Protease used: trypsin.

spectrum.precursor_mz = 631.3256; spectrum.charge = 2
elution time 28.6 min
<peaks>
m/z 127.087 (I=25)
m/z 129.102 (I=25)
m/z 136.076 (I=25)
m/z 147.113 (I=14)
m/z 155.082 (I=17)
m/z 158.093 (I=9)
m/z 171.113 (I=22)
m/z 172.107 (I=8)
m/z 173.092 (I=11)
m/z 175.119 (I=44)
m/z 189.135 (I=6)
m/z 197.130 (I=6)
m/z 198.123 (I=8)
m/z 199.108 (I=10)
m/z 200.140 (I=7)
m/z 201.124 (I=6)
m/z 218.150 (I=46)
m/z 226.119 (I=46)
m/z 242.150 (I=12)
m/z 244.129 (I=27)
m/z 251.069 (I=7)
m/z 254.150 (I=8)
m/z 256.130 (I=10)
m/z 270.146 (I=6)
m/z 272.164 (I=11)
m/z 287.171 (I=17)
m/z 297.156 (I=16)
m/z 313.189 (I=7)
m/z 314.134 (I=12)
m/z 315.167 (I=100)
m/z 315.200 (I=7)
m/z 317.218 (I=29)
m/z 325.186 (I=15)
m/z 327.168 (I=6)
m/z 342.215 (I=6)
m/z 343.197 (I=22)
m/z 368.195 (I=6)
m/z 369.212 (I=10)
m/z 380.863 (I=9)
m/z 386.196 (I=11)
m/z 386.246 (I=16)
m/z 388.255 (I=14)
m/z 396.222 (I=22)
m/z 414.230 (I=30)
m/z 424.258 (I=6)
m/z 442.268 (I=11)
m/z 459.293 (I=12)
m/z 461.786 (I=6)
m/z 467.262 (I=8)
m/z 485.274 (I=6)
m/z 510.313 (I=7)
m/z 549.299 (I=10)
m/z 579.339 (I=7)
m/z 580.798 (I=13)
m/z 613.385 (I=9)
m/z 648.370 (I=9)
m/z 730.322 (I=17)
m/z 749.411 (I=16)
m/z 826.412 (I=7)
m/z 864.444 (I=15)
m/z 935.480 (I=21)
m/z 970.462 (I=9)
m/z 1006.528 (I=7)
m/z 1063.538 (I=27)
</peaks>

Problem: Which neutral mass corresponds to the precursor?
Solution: Neutral mass: 1260.637 Da; formula: (m/z − 1.00728) × 2.

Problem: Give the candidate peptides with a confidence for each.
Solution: TPGAADTVTATTR
How sure: almost certain

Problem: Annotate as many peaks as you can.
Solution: y1-NH3 158.09 | a2 171.11 | y1 175.12 | b2 199.11 | internal PGA 226.12 | b3 256.13 | internal PGAA 297.16 | b4 327.17 | y5 549.30 | y12(2+) 580.80 | y6 648.37 | y7 749.41 | y8 864.44 | y9 935.48 | y11 1063.54

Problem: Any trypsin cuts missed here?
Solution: Zero missed sites.

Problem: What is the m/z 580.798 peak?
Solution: It is y12(2+) at m/z 580.798: the last 12 residues (PGAADTVTATTR), charge 2+.

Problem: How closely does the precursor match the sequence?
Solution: m/z (calc) = 631.3228; error = +4.5 ppm.